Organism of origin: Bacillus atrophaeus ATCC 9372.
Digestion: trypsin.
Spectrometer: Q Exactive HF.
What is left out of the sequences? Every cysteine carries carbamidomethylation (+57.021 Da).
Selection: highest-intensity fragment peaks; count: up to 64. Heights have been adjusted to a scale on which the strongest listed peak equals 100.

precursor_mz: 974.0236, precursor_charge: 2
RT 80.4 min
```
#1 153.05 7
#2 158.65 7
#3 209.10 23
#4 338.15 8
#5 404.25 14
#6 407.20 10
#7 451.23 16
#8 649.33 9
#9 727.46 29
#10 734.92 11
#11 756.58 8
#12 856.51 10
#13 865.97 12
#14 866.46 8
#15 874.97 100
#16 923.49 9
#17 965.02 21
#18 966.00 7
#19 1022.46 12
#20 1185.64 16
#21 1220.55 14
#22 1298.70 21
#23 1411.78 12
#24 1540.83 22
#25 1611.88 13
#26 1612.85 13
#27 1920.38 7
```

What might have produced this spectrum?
{"TPHAEILEEAEPLLKEK": "secure"}

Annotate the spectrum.
int. HA 209.10, int. HAE 338.15, y3 404.25, b4 407.20, int. HAEI 451.23, b6 649.33, y6 727.46, y7 856.51, y15-18^2+ 865.97, y15-17^2+ 866.46, y15^2+ 874.97, y16^2+ 923.49, prec-18^2+ 965.02, y10 1185.64, b11 1220.55, y11 1298.70, y12 1411.78, y13 1540.83, y14 1611.88